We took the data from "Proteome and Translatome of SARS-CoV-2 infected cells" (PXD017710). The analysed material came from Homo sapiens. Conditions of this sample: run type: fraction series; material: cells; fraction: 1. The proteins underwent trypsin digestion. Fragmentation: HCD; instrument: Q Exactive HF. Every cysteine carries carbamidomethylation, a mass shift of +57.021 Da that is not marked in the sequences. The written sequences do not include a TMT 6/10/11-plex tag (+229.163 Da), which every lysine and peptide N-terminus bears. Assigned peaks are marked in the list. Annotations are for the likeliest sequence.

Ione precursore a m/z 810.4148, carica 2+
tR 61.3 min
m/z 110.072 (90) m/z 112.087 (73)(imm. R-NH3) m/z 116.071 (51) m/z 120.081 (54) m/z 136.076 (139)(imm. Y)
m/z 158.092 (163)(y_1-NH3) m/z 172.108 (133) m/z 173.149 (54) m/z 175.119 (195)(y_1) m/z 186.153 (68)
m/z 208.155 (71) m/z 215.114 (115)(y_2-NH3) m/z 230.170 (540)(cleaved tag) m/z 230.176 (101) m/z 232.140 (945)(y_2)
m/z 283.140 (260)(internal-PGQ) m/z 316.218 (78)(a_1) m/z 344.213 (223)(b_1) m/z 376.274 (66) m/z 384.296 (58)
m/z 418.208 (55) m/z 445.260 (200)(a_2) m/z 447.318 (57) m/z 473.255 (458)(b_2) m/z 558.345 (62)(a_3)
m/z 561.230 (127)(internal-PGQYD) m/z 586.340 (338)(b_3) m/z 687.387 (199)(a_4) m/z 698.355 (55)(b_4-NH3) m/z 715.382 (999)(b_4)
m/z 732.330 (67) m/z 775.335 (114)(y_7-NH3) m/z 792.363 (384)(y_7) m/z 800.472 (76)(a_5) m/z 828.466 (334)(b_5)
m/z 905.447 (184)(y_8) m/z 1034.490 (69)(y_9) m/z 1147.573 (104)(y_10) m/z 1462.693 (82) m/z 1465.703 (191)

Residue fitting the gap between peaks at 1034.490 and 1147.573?
The residue mass of leucine or isoleucine (L/I) is 113.084, which matches the gap of 113.083.

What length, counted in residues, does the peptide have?
12 amino acid residues.

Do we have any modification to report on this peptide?
No.

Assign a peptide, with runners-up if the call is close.
  NELEIPGQYDGR | very strong, 99%

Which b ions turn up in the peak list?
b1, b2, b3, b4 and b5.